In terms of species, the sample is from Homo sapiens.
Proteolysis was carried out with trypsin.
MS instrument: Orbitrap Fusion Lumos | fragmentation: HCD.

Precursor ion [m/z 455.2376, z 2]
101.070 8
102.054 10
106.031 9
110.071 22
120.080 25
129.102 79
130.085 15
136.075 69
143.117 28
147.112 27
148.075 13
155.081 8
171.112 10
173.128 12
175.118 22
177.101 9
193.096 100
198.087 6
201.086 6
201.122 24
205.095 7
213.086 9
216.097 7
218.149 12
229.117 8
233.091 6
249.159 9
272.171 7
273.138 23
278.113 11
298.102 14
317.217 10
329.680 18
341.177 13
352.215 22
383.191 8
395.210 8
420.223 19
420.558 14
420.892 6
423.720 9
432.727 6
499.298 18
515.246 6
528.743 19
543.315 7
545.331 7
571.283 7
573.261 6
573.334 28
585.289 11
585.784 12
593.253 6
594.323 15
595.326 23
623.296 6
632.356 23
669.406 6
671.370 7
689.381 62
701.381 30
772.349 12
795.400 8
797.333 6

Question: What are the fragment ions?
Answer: 193.096 -> a_1, 129.102 -> y_1-H2O, 136.075 -> immonium Y, 689.381 -> y_7, 147.112 -> y_1, 201.122 -> y_2-NH3, 632.356 -> y_6, 130.085 -> y_1-NH3, 218.149 -> y_2, 278.113 -> b_2, 317.217 -> y_3, 545.331 -> y_5, 671.370 -> y_7-H2O, 593.253 -> b_5

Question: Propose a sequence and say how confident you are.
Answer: (cam)-YGSLDVAK
Estimated probability: 0.85
Other candidates: none in contention